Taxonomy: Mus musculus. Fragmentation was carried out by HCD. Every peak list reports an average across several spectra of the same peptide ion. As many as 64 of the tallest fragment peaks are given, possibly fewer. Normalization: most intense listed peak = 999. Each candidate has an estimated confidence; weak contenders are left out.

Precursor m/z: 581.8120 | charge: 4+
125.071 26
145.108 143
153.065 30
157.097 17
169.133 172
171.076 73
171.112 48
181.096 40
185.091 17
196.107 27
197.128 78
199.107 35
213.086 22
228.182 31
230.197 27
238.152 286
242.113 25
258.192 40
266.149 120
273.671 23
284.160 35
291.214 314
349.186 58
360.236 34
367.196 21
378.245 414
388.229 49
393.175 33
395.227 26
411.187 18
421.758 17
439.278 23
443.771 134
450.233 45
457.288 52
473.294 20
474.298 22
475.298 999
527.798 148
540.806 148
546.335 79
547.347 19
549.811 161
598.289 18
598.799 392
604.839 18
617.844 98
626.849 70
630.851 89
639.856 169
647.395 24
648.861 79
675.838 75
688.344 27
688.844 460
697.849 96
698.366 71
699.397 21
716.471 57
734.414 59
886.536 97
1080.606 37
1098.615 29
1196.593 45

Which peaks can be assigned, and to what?
m/z 291.214: y(1) +K(itraq4)
m/z 378.245: y(2) +S
m/z 475.298: y(3) +P
m/z 238.152: y(3)++
m/z 546.335: y(4) +A
m/z 273.671: y(4)++
m/z 734.414: y(6) +ST
m/z 258.192: b(1) +(itraq4)-I
m/z 716.471: b(3) +WK(itraq4)
m/z 1196.593: b(7)
m/z 598.799: b(7)++
m/z 697.849: b(9)++ +PT
m/z 360.236: y(2)-H2O
m/z 457.288: y(3)-H2O
m/z 886.536: b(5)-H3PO4
m/z 443.771: b(5)-H3PO4++
m/z 1098.615: b(7)-H3PO4
m/z 549.811: b(7)-H3PO4++
m/z 648.861: b(9)-H3PO4++
m/z 688.844: b(9)-H2O++
m/z 230.197: a(1)
m/z 157.097: int. PS-CO
m/z 169.133: int. PV-CO
m/z 171.112: int. PT-CO
m/z 181.096: int. PT-H2O
m/z 185.091: int. PS
m/z 197.128: int. PV
m/z 199.107: int. PT
m/z 213.086: int. PD
m/z 266.149: int. PVS-H2O
m/z 284.160: int. PVS
m/z 395.227: int. PTPV
m/z 411.187: int. PDPT
m/z 145.108: intact tag
m/z 547.347: y(4) isotope

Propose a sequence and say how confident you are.
(itraq4)-IWK(itraq4)TS(ph)PDPTPVSTAPSK(itraq4)
Confidence in the match: probable
Lower-ranked matches: (itraq4)-IWK(itraq4)T(ph)SPDPTPVSTAPSK(itraq4), outside chance

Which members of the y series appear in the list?
y1, y2, y3, y4 and y6.

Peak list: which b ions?
b1, b3, b7 and b9.